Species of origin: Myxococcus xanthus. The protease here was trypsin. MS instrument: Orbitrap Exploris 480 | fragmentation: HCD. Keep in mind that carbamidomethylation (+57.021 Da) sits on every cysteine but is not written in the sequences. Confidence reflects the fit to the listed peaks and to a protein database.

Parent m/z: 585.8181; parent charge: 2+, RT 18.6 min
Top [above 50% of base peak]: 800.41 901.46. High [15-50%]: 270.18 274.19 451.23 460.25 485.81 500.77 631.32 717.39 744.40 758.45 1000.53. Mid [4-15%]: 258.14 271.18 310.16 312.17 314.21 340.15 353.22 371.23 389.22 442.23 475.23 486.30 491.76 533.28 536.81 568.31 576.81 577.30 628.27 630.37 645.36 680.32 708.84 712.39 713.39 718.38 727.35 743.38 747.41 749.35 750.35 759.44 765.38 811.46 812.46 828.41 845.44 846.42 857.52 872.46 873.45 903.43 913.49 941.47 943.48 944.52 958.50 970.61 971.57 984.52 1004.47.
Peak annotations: 274.19 [y2], 389.22 [y3], 743.38 [y4], 800.41 [y5], 901.46 [y6], 451.23 [y6(2+)], 1000.53 [y7], 500.77 [y7(2+)], 270.18 [b3], 371.23 [b4], 442.23 [y6-H2O(2+)], 491.76 [y7-H2O(2+)], 353.22 [b4-H2O], 576.81 [parent-H2O(2+)], 577.30 [parent-NH3(2+)], 258.14 [internal VTG], 314.21 [internal IVT], 628.27 [internal TGK[Biotin]D]
Suggested sequence: GIVTGK[Biotin]DVR (fairly confident, 90%)
Elemental formula: C50H87N15O15S; Monoisotopic mass: 1169.6227 Da; Precursor mass error: -0.9 ppm; Backbone bonds with an ion: 6 of 8; Residues whose order the peaks leave open: G1-I2, V8-R9